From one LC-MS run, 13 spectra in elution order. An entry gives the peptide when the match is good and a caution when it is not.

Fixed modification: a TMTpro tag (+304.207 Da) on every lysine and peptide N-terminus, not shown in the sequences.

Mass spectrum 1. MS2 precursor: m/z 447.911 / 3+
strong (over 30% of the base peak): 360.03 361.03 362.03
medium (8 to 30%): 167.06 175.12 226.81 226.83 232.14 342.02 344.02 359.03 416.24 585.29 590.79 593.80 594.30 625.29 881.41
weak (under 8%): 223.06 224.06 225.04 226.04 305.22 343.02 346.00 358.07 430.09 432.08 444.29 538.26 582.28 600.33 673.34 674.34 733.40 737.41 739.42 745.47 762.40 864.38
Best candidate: RQQSFSER, 90%
Neutral mass: 1340.711 Da
Fragment matches:
- y1+, 175.12
- y4+, 538.26
- y5+, 625.29
- y7+, 881.41
- y7-NH3+, 864.38
- cleaved tag, 305.22

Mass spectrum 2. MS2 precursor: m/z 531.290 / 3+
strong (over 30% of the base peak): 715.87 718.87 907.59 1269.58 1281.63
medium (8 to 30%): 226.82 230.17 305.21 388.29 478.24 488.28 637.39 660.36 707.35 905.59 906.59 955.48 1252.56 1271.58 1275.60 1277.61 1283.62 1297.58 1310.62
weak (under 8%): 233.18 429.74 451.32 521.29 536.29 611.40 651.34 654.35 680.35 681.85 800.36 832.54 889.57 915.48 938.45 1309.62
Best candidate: SERYDKGE, 90%
Neutral mass: 1590.848 Da
Fragment matches:
- y3+, 637.39
- y5+, 915.48
- y6++, 536.29
- b2+, 521.29
- b5+, 955.48
- b5++, 478.24
- b3-NH3+, 660.36
- b5-NH3+, 938.45
- cleaved tag, 305.21

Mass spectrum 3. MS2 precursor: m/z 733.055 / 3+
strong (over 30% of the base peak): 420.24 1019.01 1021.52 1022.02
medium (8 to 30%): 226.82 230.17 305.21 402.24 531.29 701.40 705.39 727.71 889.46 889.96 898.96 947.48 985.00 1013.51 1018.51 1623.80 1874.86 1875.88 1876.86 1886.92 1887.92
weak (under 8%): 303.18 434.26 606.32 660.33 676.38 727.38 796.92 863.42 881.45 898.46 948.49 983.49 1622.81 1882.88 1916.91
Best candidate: DWQENKQEEVQR, 99%
Neutral mass: 2196.143 Da
Fragment matches:
- y2+, 303.18
- y3+, 402.24
- y4+, 531.29
- y5+, 660.33
- y11++, 889.46
- b1+, 420.24
- b2+, 606.32
- b4+, 863.42
- b6++, 705.39
- b9++, 898.46
- prec-NH3+++, 727.38
- cleaved tag, 305.21
- prec-NH3+++ M+1, 727.71
- y11++ M+1, 889.96
- b9++ M+1, 898.96

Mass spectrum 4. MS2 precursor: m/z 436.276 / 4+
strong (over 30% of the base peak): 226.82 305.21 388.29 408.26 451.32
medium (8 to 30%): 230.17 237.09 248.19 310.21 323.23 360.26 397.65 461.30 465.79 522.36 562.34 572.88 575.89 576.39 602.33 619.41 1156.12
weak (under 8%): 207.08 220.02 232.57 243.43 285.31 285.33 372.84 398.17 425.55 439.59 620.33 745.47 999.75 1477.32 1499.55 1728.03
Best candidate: MPSAKPAK, 99%
Neutral mass: 1741.075 Da
Fragment matches:
- y1+, 451.32
- y2+, 522.36
- y3+, 619.41
- y3++, 310.21
- b5++, 562.34
- b3-H2O+, 602.33
- a1+, 408.26
- cleaved tag, 305.21

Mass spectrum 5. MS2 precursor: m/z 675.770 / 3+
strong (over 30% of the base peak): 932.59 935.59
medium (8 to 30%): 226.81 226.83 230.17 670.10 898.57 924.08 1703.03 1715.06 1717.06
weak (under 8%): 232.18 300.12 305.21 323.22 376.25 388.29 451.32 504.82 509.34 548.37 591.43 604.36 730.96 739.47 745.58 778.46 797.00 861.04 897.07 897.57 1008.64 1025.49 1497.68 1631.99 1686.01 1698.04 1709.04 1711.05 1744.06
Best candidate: AKAESLLRPK, 90%
Neutral mass: 2024.288 Da
Fragment matches:
- y1+, 451.32
- y2+, 548.37
- y6++, 509.34
- b1+, 376.25
- b4+, 1008.64
- b4++, 504.82
- b8++, 739.47
- b8-NH3++, 730.96
- prec-NH3+++, 670.10
- cleaved tag, 305.21

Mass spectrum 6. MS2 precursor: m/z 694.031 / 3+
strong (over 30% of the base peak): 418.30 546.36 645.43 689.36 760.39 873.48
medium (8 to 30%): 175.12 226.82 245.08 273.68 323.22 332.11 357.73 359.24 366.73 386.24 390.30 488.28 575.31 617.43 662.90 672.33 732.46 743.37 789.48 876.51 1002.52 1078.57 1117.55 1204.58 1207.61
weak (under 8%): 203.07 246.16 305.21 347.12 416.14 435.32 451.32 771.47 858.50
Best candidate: IQVSGSSDEIANSELAR, 70%; alternatively IQVSGSSDEIANSEIAR, 25%
Neutral mass: 2079.071 Da
Fragment matches under the best match:
- y1+, 175.12
- y2+, 246.16
- y3+, 359.24
- y4+, 488.28
- y5+, 575.31
- y6+, 689.36
- y7+, 760.39
- y8+, 873.48
- y9+, 1002.52
- y10+, 1117.55
- y11+, 1204.58
- b1+, 418.30
- b2+, 546.36
- b3+, 645.43
- b4+, 732.46
- b5+, 789.48
- b6+, 876.51
- b8+, 1078.57
- b9+, 1207.61
- y6-NH3+, 672.33
- y7-NH3+, 743.37
- b5-H2O+, 771.47
- b6-H2O+, 858.50
- a1+, 390.30
- a3+, 617.43
- internal SD, 203.07
- internal DE, 245.08
- internal SDE, 332.11
- internal GSSD, 347.12
- cleaved tag, 305.21

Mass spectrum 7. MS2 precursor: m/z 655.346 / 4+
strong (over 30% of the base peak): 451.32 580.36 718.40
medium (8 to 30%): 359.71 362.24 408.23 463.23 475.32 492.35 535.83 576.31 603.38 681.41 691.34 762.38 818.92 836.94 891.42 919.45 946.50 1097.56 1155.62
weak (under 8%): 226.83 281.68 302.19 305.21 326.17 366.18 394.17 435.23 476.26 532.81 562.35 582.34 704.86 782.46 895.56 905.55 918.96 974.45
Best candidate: GLQDPMPIDHIDAETTEK, 99%
Neutral mass: 2617.355 Da
Fragment matches:
- y1+, 451.32
- y2+, 580.36
- y3+, 681.41
- y4+, 782.46
- y7+, 1097.56
- y12++, 836.94
- b1+, 362.24
- b2+, 475.32
- b3+, 603.38
- b4+, 718.40
- b6+, 946.50
- b10++, 704.86
- b12++, 818.92
- b14++, 918.96
- y2-H2O+, 562.35
- y2-H2O++, 281.68
- internal PID, 326.17
- internal IDH, 366.18
- internal PIDH, 463.23
- internal PIDHI, 576.31
- internal PIDHID, 691.34
- cleaved tag, 305.21
- b14++ M+1, 919.45

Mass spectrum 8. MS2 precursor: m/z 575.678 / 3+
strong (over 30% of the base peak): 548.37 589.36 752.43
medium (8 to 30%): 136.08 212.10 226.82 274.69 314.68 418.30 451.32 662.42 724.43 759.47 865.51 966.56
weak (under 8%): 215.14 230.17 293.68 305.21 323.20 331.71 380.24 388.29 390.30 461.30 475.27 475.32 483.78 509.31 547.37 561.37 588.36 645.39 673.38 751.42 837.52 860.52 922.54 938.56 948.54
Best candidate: LGNYLTPNPK, 99%
Neutral mass: 1724.012 Da
Fragment matches:
- y1+, 451.32
- y2+, 548.37
- y2++, 274.69
- y3+, 662.42
- y3++, 331.71
- y4+, 759.47
- y4++, 380.24
- y5+, 860.52
- b1+, 418.30
- b2+, 475.32
- b3+, 589.36
- b4+, 752.43
- b5+, 865.51
- b6+, 966.56
- y3-NH3+, 645.39
- y3-NH3++, 323.20
- b6-H2O+, 948.54
- a1+, 390.30
- a3+, 561.37
- a4+, 724.43
- a5+, 837.52
- a6+, 938.56
- internal PN, 212.10
- internal LT, 215.14
- immonium Y, 136.08
- cleaved tag, 305.21

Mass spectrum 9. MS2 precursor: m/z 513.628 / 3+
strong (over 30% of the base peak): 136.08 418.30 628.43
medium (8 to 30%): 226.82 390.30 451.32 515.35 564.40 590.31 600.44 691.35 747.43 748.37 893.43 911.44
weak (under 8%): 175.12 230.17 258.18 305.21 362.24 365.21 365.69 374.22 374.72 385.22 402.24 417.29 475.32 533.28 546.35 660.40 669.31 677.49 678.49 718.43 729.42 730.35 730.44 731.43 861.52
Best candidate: LPIYGTGMNIR, 99%
Neutral mass: 1537.862 Da
Fragment matches:
- y1+, 175.12
- y3+, 402.24
- y4+, 533.28
- y5+, 590.31
- y6+, 691.35
- y7+, 748.37
- y8+, 911.44
- b1+, 418.30
- b2+, 515.35
- b3+, 628.43
- y3-NH3+, 385.22
- y7-H2O++, 365.69
- y8-H2O+, 893.43
- a1+, 390.30
- a3+, 600.44
- immonium Y, 136.08
- cleaved tag, 305.21
Further peaks fit a co-eluting peptide: GIANSILIK (3+, m/z 513.00): y1+ 451.32, b2+ 475.32, b3+ 546.35, y2+ 564.40, b4+ 660.40, y3+ 677.49, b5+ 747.43

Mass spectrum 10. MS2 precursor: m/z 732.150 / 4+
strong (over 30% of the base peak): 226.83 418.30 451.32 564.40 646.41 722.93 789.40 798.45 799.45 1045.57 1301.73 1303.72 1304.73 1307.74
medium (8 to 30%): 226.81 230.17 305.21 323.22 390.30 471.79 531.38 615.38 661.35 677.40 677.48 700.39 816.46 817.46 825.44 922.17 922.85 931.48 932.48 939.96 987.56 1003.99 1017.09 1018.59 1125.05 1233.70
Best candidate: GPSDQPLDEALAHNEQLEILK, 90%
Neutral mass: 2924.571 Da
Fragment matches:
- y1+, 451.32
- y2+, 564.40
- y3+, 677.48
- b4+, 661.35
- b5+, 789.40
- b15++, 939.96
- b16++, 1003.99
- b18++, 1125.05
- cleaved tag, 305.21

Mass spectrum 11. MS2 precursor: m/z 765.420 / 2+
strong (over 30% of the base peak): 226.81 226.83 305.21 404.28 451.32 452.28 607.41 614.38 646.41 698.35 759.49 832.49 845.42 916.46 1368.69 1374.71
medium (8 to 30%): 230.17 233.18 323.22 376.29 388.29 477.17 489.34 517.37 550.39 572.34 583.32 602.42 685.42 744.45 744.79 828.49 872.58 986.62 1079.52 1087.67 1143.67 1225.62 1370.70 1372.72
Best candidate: FMDFAYK, 99%
Neutral mass: 1528.825 Da
Fragment matches:
- y1+, 451.32
- y2+, 614.38
- y3+, 685.42
- y4+, 832.49
- b1+, 452.28
- b2+, 583.32
- b3+, 698.35
- b4+, 845.42
- b5+, 916.46
- b6+, 1079.52
- cleaved tag, 305.21

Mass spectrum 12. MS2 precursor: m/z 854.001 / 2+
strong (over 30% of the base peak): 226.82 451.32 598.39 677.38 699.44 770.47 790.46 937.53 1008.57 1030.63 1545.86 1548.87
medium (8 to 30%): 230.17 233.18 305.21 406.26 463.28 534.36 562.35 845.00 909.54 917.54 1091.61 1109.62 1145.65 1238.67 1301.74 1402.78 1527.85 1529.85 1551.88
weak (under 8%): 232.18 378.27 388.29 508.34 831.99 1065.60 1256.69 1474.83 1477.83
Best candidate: TGVDLFATFK, 99%
Neutral mass: 1705.987 Da
Fragment matches:
- y1+, 451.32
- y2+, 598.39
- y3+, 699.44
- y4+, 770.47
- y5+, 917.54
- y6+, 1030.63
- y7+, 1145.65
- y9+, 1301.74
- b1+, 406.26
- b2+, 463.28
- b3+, 562.35
- b4+, 677.38
- b5+, 790.46
- b6+, 937.53
- b7+, 1008.57
- b8+, 1109.62
- b9+, 1256.69
- b8-H2O+, 1091.61
- b9-H2O+, 1238.67
- a1+, 378.27
- a3+, 534.36
- a6+, 909.54
- prec-H2O++, 845.00
- cleaved tag, 305.21

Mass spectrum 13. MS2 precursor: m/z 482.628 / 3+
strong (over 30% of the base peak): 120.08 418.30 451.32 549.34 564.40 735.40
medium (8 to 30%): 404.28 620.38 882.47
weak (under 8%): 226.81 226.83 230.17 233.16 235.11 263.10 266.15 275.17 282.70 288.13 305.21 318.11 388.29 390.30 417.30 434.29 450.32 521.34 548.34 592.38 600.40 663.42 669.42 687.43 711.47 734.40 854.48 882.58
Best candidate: LMADFLK, 99%
Neutral mass: 1444.862 Da
Fragment matches:
- y1+, 451.32
- y2+, 564.40
- y2++, 282.70
- y3+, 711.47
- b1+, 418.30
- b2+, 549.34
- b3+, 620.38
- b4+, 735.40
- b5+, 882.47
- y1-NH3+, 434.29
- a1+, 390.30
- a2+, 521.34
- a3+, 592.38
- a5+, 854.48
- internal DF-CO, 235.11
- internal DF, 263.10
- internal MAD, 318.11
- immonium F, 120.08
- cleaved tag, 305.21

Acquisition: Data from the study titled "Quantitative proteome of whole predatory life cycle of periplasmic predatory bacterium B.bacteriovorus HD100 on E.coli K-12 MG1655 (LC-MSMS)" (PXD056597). This one is from Bdellovibrio bacteriovorus HD100. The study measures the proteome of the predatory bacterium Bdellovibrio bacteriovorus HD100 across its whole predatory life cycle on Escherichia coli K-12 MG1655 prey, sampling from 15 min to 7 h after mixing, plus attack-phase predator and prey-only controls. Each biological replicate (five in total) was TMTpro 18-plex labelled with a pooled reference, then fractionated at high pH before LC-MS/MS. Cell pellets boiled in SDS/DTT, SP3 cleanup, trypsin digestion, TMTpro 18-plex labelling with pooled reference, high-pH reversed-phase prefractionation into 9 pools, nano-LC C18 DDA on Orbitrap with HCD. Conditions of this sample: strain: HD100 and K-12 MG1655; material: cell pellet; genotype: wild type; medium: Ca/HEPES buffer. Digestion enzyme: trypsin. Instrument: Orbitrap Fusion Lumos.